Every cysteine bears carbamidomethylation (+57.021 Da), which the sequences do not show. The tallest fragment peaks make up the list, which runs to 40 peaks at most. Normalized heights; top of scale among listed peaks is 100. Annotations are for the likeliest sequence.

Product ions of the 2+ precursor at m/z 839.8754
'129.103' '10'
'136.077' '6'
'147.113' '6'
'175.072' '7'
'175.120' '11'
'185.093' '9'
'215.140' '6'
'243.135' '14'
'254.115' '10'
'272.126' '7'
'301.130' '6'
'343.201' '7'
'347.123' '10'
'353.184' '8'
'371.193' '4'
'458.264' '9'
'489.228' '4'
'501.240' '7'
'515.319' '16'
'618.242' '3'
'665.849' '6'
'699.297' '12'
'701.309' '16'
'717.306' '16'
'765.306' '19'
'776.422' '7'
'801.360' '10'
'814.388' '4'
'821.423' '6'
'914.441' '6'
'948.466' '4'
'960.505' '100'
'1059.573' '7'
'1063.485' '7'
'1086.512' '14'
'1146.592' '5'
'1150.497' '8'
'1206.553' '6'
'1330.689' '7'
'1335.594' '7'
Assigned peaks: {"y1 +R": 175.120, "y6": 765.306, "y9 +NAI": 1063.485, "y10 +S": 1150.497, "b7": 801.360, "b8 +I": 914.441, "y4-CH4SO": 489.228, "y6-CH4SO": 701.309, "y7-CH4SO": 814.388, "y10-CH4SO": 1086.512, "y12-NH3++": 717.306, "Y immonium": 136.077}
Possible identities:
- IDYHSNAIPDM(+15.99)ACR	fairly confident
PTMs: oxidation on M11 | Theoretical neutral mass: 1677.7239 Da | Mass error: +7.3 ppm | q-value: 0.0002

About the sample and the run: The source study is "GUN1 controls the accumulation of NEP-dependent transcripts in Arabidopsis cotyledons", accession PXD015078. Species: Arabidopsis thaliana. Sample details: strain: Col-0; genotype: wild type; material: seedlings (cotyledons); treatment: lincomycin; time: 6 days after sowing; extract: soluble protein fraction. Protein digestion was performed with trypsin. Note that the instrument was Q Exactive.